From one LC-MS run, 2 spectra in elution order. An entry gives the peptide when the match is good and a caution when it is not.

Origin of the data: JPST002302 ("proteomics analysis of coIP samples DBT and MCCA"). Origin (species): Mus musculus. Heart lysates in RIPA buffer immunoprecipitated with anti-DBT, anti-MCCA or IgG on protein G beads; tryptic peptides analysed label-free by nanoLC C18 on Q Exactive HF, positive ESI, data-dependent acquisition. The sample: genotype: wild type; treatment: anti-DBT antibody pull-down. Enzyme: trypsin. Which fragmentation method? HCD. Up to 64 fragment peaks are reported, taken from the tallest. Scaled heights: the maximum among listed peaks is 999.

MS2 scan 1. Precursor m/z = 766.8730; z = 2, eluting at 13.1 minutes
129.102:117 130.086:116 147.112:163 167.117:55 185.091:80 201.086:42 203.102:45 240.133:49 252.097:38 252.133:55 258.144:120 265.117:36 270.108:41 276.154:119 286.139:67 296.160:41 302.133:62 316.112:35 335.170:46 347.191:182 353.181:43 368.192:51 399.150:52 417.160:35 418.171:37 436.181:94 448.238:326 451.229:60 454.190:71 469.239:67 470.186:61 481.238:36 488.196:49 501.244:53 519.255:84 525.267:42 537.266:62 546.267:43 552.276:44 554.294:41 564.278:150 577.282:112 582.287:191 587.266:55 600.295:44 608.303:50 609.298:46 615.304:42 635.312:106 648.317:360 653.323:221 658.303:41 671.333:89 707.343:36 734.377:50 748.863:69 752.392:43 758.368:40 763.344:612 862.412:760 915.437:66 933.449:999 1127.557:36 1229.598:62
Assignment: GET[Dehydrated]TTKAVDAETAEK [0.45]; else GE[Dehydrated]TTTKAVDAETAEK [0.30]; else GETTT[Dehydrated]KAVDAETAEK [0.10]; else none of these [0.15]
The doubt is over which residue is modified.
Annotated peaks under the best match:
147.112 y1
276.154 y2
347.191 y3
448.238 y4
577.282 y5
648.317 y6
763.344 y7
862.412 y8
933.449 y9
270.108 b3
600.295 b6
671.333 b7
129.102 y1-H2O
130.086 y1-NH3
258.144 y2-H2O
915.437 y9-H2O
252.097 b3-H2O
454.190 b5-H2O
582.287 b6-H2O
653.323 b7-H2O
752.392 b8-H2O
185.091 internal T[Dehydrated]T
201.086 internal AE
203.102 internal TT
286.139 internal T[Dehydrated]TT
302.133 internal AET
316.112 internal DAE
417.160 internal DAET

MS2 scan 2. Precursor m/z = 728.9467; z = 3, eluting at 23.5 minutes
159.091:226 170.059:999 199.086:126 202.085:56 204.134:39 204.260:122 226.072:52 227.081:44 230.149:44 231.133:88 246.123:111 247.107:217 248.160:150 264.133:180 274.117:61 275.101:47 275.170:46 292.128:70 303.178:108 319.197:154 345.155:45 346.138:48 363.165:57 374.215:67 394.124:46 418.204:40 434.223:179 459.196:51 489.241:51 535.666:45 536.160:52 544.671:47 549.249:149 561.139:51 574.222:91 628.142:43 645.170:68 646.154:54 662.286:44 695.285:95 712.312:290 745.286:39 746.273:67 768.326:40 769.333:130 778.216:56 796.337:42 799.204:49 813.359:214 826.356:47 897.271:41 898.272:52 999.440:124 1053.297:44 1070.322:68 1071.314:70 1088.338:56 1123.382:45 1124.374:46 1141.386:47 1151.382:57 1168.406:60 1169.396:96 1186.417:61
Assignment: QYANDNGVDGVWTYDDATK + an iron(III) ion in place of three protons (+52.911 Da) (site open) [0.90]
Annotated peaks:
248.160 y2
319.197 y3
434.223 y4
549.249 y5
712.312 y6
813.359 y7
999.440 y8
292.128 b2
363.165 b3
230.149 y2-H2O
231.133 y2-NH3
695.285 y6-NH3
796.337 y7-NH3
274.117 b2-H2O
275.101 b2-NH3
345.155 b3-H2O
346.138 b3-NH3
459.196 b4-H2O
897.271 b8-H2O
264.133 a2
394.124 internal YDD
159.091 W immonium